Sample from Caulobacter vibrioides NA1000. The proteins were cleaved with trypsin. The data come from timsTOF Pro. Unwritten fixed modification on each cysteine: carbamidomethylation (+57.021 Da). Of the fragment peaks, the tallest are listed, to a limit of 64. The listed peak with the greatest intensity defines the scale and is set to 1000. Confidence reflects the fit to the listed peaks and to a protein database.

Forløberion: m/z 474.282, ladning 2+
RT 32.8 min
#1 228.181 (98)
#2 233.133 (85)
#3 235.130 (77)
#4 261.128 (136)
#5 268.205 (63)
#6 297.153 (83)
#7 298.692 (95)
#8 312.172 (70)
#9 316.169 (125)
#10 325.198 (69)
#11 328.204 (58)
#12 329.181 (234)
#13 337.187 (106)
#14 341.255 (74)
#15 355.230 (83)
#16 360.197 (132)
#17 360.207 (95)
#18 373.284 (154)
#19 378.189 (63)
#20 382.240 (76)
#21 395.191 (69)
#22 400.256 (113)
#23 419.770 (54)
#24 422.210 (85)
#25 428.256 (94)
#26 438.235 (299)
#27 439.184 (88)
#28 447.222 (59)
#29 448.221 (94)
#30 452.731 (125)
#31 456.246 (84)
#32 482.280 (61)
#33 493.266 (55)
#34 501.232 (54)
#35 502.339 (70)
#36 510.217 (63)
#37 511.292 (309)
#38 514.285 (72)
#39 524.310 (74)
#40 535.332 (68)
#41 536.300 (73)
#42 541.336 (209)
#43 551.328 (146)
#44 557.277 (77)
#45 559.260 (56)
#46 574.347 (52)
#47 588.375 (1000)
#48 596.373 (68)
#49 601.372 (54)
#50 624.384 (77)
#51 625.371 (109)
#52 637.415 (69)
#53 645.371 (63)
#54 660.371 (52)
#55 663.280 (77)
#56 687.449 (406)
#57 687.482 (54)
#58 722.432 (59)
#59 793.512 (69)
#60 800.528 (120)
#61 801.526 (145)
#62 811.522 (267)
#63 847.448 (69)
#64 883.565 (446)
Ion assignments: y3 = 373.284, y5 = 588.375, y6 = 687.449, y7 = 800.528, b2 = 261.128, b3 = 360.197, b5-CH4SO = 511.292, b5-H2O = 557.277, a2 = 233.133, int(LVSQ) = 428.256
Candidate sequences:
* M(+15.99)LVSQILK: 0.99
Modifications: oxidation on M1 | Elemental formula: C42H78N10O12S | Calculated monoisotopic mass: 946.5521 Da | Explained intensity: 32% | Backbone bonds with an ion: 4 of 7 | Protein match: CBS domain containing protein (CCNA_02709, A0A0H3CBA0) | Precursor neutral mass: 946.549 Da | Order not shown by the fragments: S4-Q5, I6-K8